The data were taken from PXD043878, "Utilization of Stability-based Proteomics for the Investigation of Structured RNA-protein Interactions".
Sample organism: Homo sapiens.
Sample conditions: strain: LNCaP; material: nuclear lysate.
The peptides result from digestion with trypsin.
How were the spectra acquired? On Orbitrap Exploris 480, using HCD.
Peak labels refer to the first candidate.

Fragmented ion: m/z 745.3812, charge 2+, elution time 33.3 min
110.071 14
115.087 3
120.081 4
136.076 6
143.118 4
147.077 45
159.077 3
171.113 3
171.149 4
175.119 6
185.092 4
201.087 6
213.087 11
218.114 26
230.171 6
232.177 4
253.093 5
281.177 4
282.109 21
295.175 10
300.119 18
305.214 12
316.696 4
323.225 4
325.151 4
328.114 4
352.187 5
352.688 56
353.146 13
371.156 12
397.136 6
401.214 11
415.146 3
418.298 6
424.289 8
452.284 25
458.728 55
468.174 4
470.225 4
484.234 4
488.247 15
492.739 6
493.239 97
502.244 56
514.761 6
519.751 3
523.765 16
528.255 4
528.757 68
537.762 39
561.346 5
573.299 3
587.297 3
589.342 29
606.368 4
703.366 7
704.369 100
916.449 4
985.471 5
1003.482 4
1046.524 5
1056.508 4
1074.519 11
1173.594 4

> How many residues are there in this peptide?
A total of 11 residues.

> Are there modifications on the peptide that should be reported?
Yes. What should be reported: a TMTpro tag on the N-terminus.

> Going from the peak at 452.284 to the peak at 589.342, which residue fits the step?
The two peaks differ by 137.058; this matches histidine (H), residue mass 137.059.

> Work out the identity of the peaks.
[(110.071, "H immonium"), (120.081, "F immonium"), (143.118, "int. AV-CO"), (147.077, "y1"), (159.077, "int. SA"), (171.113, "int. AV"), (185.092, "int. DP-CO"), (201.087, "y2-NH3"), (213.087, "int. DP"), (218.114, "y2"), (253.093, "int. HD"), (282.109, "int. PDS-H2O"), (300.119, "int. PDS"), (305.214, "whole tag"), (328.114, "int. DPD"), (371.156, "int. PDSA"), (415.146, "int. DPDS"), (424.289, "a1"), (452.284, "b1"), (458.728, "b5++"), (470.225, "int. PDSAV"), (493.239, "b6-H2O++"), (502.244, "b6++"), (519.751, "y10++"), (528.757, "b7-H2O++"), (537.762, "b7++"), (561.346, "a2"), (587.297, "b8++"), (589.342, "b2"), (704.369, "b3"), (916.449, "b5"), (985.471, "b6-H2O"), (1003.482, "b6"), (1046.524, "a7"), (1056.508, "b7-H2O"), (1074.519, "b7"), (1173.594, "b8")]

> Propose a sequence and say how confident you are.
* [+304.2071]-FHDPDSAVVAQ | confident